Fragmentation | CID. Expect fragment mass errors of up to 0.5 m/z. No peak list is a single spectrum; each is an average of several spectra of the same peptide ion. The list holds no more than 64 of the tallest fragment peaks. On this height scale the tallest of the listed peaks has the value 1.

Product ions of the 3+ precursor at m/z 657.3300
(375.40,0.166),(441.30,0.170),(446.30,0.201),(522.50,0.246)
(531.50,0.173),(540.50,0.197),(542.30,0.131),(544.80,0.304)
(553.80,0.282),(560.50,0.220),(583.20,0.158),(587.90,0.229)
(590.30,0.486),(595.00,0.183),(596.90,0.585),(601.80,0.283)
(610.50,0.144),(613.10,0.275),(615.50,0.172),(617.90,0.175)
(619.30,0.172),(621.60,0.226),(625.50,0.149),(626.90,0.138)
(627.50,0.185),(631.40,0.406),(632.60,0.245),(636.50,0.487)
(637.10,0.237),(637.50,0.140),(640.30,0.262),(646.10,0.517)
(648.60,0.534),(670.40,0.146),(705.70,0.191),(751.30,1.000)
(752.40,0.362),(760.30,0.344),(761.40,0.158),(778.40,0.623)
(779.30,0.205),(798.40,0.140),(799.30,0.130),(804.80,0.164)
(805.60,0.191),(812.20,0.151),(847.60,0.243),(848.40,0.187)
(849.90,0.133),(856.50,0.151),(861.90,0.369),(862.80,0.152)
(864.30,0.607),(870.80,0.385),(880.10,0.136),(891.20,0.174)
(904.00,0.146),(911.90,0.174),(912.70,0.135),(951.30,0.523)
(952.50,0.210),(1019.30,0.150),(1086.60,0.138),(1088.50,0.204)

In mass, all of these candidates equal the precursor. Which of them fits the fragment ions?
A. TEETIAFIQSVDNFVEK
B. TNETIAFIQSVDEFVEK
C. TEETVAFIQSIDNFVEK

Final answer: C, TEETVAFIQSIDNFVEK.

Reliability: very high, 99%
Identified fragments: 375.40 -> y3 | 446.30 -> b8++ | 522.50 -> y4 | 540.50 -> y9++ | 542.30 -> b5-H2O | 544.80 -> b10-H2O++ | 553.80 -> b10++ | 596.90 -> y10++ | 610.50 -> b11++ | 619.30 -> y5-NH3 | 631.40 -> b6 | 636.50 -> y5 | 670.40 -> y11++ | 751.30 -> y6 | 752.40 -> y6 isotope | 760.30 -> b7-H2O | 761.40 -> b7-H2O isotope | 778.40 -> b7 | 779.30 -> b7 isotope | 798.40 -> b14++ | 864.30 -> y7 | 870.80 -> y15++ | 951.30 -> y8